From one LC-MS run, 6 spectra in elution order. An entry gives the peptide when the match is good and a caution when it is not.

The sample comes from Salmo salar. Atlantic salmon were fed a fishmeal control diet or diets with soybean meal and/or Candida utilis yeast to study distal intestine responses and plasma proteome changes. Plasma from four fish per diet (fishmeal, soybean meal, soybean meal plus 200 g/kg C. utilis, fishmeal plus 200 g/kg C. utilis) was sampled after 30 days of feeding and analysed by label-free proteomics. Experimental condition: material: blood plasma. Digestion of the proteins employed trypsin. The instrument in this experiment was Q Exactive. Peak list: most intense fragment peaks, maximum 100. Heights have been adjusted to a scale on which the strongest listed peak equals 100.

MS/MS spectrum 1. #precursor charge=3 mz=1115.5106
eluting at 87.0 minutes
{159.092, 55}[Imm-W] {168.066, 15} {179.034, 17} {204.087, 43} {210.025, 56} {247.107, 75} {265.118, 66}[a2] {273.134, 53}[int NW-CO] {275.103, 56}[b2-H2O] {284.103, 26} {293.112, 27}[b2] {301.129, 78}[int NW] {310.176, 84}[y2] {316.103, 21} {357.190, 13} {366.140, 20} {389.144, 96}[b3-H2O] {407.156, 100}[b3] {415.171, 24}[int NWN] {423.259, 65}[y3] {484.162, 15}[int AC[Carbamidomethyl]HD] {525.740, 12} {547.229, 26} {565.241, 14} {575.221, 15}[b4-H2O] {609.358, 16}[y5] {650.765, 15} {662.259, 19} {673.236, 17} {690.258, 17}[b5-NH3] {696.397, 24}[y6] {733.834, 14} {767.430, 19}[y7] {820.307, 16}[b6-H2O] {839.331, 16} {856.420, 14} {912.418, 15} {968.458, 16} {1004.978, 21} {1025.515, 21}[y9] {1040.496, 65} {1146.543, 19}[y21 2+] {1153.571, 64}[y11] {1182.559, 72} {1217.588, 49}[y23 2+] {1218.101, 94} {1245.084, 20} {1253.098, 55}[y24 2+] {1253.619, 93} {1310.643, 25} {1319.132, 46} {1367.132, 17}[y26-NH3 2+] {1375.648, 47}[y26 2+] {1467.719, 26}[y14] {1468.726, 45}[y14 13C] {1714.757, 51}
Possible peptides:
1. EYNWNMAAANVAC[Carbamidomethyl]HDKNSLGAEEASSVLYK via the M+2 peak: 90%
Mods: carbamidomethylation on C13
Explained intensity: 55%
Organism: Salmo salar

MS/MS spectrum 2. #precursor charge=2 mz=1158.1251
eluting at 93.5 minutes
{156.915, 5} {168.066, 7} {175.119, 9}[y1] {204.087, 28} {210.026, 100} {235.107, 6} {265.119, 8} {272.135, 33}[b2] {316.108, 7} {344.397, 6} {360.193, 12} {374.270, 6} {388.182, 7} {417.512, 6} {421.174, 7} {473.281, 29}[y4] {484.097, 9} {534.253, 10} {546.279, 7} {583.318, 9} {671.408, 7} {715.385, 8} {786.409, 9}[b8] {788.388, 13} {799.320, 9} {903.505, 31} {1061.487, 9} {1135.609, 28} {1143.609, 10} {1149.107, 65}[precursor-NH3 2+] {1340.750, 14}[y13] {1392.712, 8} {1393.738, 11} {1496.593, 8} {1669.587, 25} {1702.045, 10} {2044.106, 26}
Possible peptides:
1. RDGVSASISTPSTGLLGLELQGR via the M+1 peak: 90%
Mods: none
Explained intensity: 26%

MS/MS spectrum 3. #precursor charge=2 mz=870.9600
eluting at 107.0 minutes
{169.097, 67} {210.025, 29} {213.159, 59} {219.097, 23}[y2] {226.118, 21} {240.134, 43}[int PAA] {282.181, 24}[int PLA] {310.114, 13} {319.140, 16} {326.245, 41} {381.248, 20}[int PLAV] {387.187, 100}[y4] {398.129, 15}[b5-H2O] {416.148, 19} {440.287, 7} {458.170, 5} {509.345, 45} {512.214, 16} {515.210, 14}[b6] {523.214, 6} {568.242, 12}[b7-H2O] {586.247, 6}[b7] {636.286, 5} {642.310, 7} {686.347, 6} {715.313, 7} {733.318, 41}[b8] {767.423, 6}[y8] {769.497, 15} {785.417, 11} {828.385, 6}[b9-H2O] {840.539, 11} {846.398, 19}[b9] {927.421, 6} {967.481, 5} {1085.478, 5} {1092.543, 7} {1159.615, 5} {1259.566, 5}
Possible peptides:
1. DGAGDVAFIKPLAVPAAE: 90%
Mods: none
Explained intensity: 43%

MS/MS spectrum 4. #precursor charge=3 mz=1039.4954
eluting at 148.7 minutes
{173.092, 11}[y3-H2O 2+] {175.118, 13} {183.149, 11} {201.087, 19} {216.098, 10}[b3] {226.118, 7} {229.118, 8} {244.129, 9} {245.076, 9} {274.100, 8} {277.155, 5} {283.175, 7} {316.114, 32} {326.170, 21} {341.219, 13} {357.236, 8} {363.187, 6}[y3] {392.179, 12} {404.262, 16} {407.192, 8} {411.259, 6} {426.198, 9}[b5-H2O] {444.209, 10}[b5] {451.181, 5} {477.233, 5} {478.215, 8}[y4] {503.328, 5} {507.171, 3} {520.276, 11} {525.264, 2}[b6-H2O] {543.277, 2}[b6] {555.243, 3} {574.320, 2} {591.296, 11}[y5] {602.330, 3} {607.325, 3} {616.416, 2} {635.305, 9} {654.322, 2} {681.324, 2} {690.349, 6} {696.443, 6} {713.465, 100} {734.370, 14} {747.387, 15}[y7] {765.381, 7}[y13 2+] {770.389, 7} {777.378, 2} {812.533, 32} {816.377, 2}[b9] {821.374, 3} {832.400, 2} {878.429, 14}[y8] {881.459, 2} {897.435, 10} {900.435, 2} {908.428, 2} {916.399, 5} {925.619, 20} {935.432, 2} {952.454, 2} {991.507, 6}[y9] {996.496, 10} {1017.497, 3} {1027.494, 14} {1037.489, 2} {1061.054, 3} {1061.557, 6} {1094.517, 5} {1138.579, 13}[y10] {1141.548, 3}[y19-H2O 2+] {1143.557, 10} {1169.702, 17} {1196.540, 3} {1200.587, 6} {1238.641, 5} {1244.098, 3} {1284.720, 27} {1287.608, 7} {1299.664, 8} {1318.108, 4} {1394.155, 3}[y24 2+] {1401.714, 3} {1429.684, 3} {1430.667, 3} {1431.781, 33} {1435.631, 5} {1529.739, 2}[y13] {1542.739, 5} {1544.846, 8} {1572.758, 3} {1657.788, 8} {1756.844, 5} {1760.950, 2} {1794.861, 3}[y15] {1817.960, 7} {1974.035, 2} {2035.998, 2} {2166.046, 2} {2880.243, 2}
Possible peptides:
1. AGSLDVSGEQVMFHQEYVFLMGVLDESK via the M+1 peak: 80%
2. AGSLDVSGEQ[Deamidated]VMFHQEYVFLMGVLDESK: 10%
3. AGSLDVSGEQVMFHQ[Deamidated]EYVFLMGVLDESK: 5%
Either deamidation, or the instrument picked a heavier isotope.
Organism: Salmo salar

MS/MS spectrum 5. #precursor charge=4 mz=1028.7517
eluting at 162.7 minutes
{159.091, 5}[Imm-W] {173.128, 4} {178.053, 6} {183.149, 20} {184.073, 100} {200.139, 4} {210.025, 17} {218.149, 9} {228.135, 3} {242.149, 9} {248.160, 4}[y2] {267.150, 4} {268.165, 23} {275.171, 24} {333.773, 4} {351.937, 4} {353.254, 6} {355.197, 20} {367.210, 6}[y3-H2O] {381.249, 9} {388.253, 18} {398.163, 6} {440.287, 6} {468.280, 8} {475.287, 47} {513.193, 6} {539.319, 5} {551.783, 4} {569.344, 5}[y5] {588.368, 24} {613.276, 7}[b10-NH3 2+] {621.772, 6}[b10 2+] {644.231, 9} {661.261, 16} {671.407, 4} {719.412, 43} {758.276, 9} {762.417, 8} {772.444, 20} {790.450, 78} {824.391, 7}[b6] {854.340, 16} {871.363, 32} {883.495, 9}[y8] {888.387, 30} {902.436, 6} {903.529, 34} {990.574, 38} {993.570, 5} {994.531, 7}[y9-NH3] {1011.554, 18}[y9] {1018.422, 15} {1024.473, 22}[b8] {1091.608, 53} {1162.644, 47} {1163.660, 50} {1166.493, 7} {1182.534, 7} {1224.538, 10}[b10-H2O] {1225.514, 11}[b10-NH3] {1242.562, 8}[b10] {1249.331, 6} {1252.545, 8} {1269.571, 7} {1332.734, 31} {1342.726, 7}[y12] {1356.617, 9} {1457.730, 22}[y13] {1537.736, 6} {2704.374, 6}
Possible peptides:
1. EYRDLFAEMSIEQLN[Deamidated]ADIQSWIDSMIQSINAIHTK via the M+1 peak: 40%
2. EYRDLFAEMSIEQLNADIQSWIDSMIQSINAIHTK via the M+2 peak: 30%
3. EYRDLFAEMSIEQ[Deamidated]LNADIQSWIDSMIQSINAIHTK via the M+1 peak: 10%
4. EYRDLFAEMSIEQLNADIQ[Deamidated]SWIDSMIQSINAIHTK via the M+1 peak: 10%
Either deamidation, or the instrument picked a heavier isotope.
Organism: Salmo salar

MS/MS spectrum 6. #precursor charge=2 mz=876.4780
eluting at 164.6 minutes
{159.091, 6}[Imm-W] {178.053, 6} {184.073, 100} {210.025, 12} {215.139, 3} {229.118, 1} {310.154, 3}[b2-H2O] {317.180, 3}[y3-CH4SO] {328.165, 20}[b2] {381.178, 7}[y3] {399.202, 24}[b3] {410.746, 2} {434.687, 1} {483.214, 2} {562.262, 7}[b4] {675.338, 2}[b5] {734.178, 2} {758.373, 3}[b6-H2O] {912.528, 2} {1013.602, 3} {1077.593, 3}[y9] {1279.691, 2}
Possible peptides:
1. [Formyl]-LWAYLTIQQLLSM[Oxidation]K: 40%